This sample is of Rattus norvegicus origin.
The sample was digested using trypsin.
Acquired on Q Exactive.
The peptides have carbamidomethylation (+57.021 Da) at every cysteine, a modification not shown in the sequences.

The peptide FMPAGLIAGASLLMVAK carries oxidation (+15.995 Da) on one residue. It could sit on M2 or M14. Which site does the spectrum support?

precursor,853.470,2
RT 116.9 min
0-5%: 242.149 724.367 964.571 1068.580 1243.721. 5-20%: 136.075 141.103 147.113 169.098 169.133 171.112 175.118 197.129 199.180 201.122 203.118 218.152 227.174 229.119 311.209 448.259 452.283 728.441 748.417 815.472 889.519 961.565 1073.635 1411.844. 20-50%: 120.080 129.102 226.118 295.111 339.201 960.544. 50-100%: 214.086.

It is on M2, making the peptide FM[Oxidation]PAGLIAGASLLMVAK. The ions b2 at 295.111, y10 at 960.544 and y15 at 1411.844 fit M2 and not M14.

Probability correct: 99%
Fragment assignments:
mz,ion
120.080,Imm-F
129.102,y1-H2O
147.113,y1
201.122,y2-NH3
218.152,y2
226.118,internal PAG
242.149,internal AGL
295.111,b2
339.201,internal PAGL
448.259,y4
452.283,internal PAGLI
815.472,y8-NH3
889.519,y9
960.544,y10
1073.635,y11
1243.721,y13
1411.844,y15